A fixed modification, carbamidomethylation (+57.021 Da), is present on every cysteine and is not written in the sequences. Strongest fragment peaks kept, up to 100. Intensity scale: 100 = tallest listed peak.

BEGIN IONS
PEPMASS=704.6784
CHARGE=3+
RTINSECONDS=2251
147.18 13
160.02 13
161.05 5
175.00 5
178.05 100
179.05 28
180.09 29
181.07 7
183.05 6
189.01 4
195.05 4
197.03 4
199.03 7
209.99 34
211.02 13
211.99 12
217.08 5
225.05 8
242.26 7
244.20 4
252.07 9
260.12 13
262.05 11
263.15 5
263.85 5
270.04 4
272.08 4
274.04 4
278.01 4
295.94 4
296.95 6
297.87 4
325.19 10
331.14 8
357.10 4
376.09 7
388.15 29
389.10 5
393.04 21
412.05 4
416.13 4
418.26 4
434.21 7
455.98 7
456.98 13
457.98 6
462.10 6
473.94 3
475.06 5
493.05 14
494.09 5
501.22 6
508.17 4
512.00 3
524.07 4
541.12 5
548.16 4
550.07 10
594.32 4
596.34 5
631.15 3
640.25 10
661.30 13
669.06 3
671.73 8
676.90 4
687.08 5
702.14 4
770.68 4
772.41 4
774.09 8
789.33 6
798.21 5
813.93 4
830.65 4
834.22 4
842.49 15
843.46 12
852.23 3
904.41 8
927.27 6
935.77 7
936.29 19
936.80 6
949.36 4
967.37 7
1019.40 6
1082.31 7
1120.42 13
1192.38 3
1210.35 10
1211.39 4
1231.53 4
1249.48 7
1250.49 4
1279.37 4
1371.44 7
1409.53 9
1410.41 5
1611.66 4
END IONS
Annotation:
147.18  y1+
260.12  y2+
331.14  y3+
388.15  y4+
661.30  y6+
789.33  y7+
904.41  y8+
1019.40  y9+
1120.42  y10+
1249.48  y11+
1409.53  y12+
936.29  y16++
1611.66  b13+
1231.53  y11-H2O+
225.05  b2-NH3+
434.21  b4-H2O+
389.10  y4+ 13C
1250.49  y11+ 13C
1410.41  y12+ 13C
Sequences that fit:
1) LKPLNHCETDDQCIGALK - almost certain, 99%
Modifications: only the fixed ones
Formula: C88H146N26O30S2
Calculated monoisotopic mass: 2111.0140 Da
Error: -0.3 ppm
Cleavages seen: 13 of 17
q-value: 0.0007
Termini: one end was not made by the enzyme
Residues the ladder does not order: L1-K2, P3-H6

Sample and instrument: Peptides were generated by digestion with trypsin. The data were collected using HCD fragmentation. Fragment m/z values are accurate only to about 0.5.